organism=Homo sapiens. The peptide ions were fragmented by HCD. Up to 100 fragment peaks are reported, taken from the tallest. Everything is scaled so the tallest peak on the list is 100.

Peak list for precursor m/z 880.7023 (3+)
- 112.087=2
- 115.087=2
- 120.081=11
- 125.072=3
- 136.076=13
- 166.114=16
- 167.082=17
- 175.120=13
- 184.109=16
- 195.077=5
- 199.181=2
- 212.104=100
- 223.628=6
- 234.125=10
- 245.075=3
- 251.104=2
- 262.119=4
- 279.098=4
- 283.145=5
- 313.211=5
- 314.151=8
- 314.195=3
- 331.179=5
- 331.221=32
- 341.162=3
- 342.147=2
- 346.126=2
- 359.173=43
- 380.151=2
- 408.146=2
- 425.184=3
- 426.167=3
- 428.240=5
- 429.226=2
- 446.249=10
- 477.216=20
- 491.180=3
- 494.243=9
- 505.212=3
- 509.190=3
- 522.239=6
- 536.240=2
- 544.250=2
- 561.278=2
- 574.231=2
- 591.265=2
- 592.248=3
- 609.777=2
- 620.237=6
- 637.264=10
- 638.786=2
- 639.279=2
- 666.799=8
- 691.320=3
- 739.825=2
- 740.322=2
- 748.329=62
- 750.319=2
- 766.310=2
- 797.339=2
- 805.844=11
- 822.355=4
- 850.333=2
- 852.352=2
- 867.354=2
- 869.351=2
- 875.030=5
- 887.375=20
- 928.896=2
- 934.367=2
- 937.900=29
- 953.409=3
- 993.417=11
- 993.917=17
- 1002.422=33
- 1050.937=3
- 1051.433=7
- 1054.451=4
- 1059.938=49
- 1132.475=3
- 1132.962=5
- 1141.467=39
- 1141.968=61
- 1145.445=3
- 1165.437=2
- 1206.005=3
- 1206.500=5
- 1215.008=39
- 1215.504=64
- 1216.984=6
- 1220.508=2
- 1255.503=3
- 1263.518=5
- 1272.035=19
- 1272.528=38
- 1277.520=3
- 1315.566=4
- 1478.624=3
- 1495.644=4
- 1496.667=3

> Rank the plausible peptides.
PNFYDETYDYGGFTMMFDDRR - high

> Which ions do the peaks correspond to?
112.087 -> R-NH3 immonium, 120.081 -> F immonium, 136.076 -> Y immonium, 166.114 -> y2²⁺, 175.120 -> y1, 184.109 -> a2, 195.077 -> b2-NH3, 212.104 -> b2, 223.628 -> y3²⁺, 234.125 -> int NF-CO, 245.075 -> int DE, 251.104 -> int YD-CO, 262.119 -> int NF, 279.098 -> int YD, 313.211 -> y2-H2O, 314.195 -> y2-NH3, 331.179 -> a3, 331.221 -> y2, 341.162 -> b3-H2O, 342.147 -> b3-NH3, 346.126 -> int DET, 359.173 -> b3, 425.184 -> int NFY, 426.167 -> int FYD, 428.240 -> y3-H2O, 429.226 -> y3-NH3, 446.249 -> y3, 494.243 -> a4, 505.212 -> b4-NH3, 509.190 -> int YDET, 522.239 -> b4, 536.240 -> y8²⁺, 544.250 -> y4-NH3, 561.278 -> y4, 609.777 -> y9²⁺, 620.237 -> b5-NH3, 637.264 -> b5, 666.799 -> y11²⁺, 691.320 -> y5-NH3, 748.329 -> y12²⁺, 766.310 -> b6, 805.844 -> y13²⁺, 822.355 -> y6-NH3, 850.333 -> b7-NH3, 867.354 -> b7, 875.030 -> parent-NH3³⁺, 887.375 -> y14²⁺, 928.896 -> y15-H2O²⁺, 937.900 -> y15²⁺, 953.409 -> y7-NH3, 993.417 -> y16-H2O²⁺, 993.917 -> y16-NH3²⁺, 1002.422 -> y16²⁺, 1050.937 -> y17-H2O²⁺, 1051.433 -> y17-H2O²⁺ 13C, 1054.451 -> y8-NH3, 1059.938 -> y17²⁺, 1132.962 -> y18-NH3²⁺, 1141.467 -> y18²⁺, 1141.968 -> y18²⁺ 13C, 1145.445 -> b9, 1206.005 -> y19-H2O²⁺, 1206.500 -> y19-H2O²⁺ 13C, 1215.008 -> y19²⁺, 1215.504 -> y19²⁺ 13C, 1263.518 -> y20-NH3²⁺, 1315.566 -> y11-NH3, 1478.624 -> y12-NH3, 1495.644 -> y12